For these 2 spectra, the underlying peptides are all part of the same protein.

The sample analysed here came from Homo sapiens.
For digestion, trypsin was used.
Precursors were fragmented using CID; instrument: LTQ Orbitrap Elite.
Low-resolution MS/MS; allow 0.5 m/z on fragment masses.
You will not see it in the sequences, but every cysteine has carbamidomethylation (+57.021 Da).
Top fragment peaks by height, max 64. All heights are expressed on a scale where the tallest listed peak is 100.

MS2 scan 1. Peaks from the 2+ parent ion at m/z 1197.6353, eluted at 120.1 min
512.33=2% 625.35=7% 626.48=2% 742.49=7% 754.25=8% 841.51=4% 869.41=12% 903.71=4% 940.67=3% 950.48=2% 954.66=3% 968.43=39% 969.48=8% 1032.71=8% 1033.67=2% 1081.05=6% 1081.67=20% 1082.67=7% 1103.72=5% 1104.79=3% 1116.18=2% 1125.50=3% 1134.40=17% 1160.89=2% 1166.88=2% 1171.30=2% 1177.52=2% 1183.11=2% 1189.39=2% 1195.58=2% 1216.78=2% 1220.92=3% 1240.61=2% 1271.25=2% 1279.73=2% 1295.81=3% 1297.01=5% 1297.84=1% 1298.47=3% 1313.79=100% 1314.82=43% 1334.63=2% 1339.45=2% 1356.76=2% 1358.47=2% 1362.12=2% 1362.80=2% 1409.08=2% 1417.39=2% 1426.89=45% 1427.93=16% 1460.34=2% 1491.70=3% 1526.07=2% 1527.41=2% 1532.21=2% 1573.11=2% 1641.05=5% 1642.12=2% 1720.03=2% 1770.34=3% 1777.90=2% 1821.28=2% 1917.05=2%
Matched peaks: 903.71 -> y8 | 1032.71 -> y9 +E | 1103.72 -> y10 +A | 1216.78 -> y11 +L | 1313.79 -> y12 +P | 1426.89 -> y13 +L | 1526.07 -> y14 +V | 1641.05 -> y15 +D | 1134.40 -> y21++ | 512.33 -> b5 | 625.35 -> b6 +L | 754.25 -> b7 +E | 869.41 -> b8 +D | 968.43 -> b9 +V | 1081.67 -> b10 +L | 1362.80 -> b13 +PLA | 1491.70 -> b14 +E | 1720.03 -> b16 +DI | 1295.81 -> y12-H2O | 950.48 -> b9-H2O | 1917.05 -> b18-H2O | 841.51 -> a8 | 940.67 -> a9 | 626.48 -> b6 13C | 969.48 -> b9 13C | 1033.67 -> y9 13C | 1082.67 -> b10 13C | 1104.79 -> y10 13C | 1314.82 -> y12 13C | 1427.93 -> y13 13C | 1642.12 -> y15 13C
Proposed sequence: (fo)-VPTADLEDVLPLAEDITNILSK, high, 90%

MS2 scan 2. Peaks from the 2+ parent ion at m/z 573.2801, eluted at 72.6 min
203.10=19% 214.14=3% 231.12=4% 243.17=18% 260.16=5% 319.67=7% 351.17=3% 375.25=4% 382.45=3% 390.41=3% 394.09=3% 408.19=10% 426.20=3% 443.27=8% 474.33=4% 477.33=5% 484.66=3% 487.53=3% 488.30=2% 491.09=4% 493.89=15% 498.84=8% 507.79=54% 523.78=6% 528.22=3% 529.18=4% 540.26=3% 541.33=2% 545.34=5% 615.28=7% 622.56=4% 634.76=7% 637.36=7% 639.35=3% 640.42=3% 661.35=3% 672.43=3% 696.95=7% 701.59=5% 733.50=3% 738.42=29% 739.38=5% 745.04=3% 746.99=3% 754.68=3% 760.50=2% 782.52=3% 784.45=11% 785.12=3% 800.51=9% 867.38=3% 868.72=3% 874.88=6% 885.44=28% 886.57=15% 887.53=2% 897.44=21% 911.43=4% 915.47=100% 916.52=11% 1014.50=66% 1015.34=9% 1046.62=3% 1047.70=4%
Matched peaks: 408.19 -> y3 +FEL | 672.43 -> y5 +YT | 800.51 -> y6 +K | 915.47 -> y7 +D | 523.78 -> y8++ +M | 231.12 -> b2 +VM | 474.33 -> b4 +DK | 637.36 -> b5 +Y | 738.42 -> b6 +T | 885.44 -> b7 +F | 1014.50 -> b8 +E | 507.79 -> b8++ | 243.17 -> y2-H2O | 782.52 -> y6-H2O | 897.44 -> y7-H2O | 867.38 -> b7-H2O | 498.84 -> b8-H2O++ | 203.10 -> a2 | 739.38 -> b6 13C | 886.57 -> b7 13C | 916.52 -> y7 13C | 1015.34 -> b8 13C
Proposed sequence: VMDKYTFEL, very high, 99%

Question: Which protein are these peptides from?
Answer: Vitamin D-binding protein (GC, P02774).

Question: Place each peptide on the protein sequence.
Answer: VPTADLEDVLPLAEDITNILSK (243-264), VMDKYTFEL (342-350).

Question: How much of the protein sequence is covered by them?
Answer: 31 of its 474 residues (7%).